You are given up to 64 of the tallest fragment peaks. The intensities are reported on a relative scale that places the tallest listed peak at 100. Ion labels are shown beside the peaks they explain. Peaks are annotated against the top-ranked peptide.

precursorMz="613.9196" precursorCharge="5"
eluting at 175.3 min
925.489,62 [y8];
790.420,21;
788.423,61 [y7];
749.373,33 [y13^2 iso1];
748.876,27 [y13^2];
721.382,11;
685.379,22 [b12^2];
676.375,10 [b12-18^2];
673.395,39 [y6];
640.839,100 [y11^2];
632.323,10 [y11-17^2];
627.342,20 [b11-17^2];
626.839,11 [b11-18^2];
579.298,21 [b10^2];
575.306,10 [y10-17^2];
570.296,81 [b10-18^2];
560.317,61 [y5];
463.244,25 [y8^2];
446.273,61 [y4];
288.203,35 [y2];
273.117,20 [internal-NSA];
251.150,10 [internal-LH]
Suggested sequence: EGKYTTVQLHIVAESENQLHDINSALR
Chance of being right: 90%
Formula: C132H213N39O45; Explained intensity: 96%; Protein match: UPF0250 protein PP_4802 (PP_4802, Q88DM3); Location: 56-82; Neutral mass: 3064.562 Da

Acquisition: Organism of origin: Pseudomonas putida KT2440. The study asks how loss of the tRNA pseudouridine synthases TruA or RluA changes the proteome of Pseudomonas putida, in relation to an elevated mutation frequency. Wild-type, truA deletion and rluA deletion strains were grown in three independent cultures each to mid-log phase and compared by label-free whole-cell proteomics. Experimental condition: strain: PaW85 (KT2440 isogenic); material: whole cells; genotype: rluA deletion; medium: M9 glucose + casamino acids; time: mid-log phase. The proteins had been digested by trypsin. MS instrument: LTQ Orbitrap XL.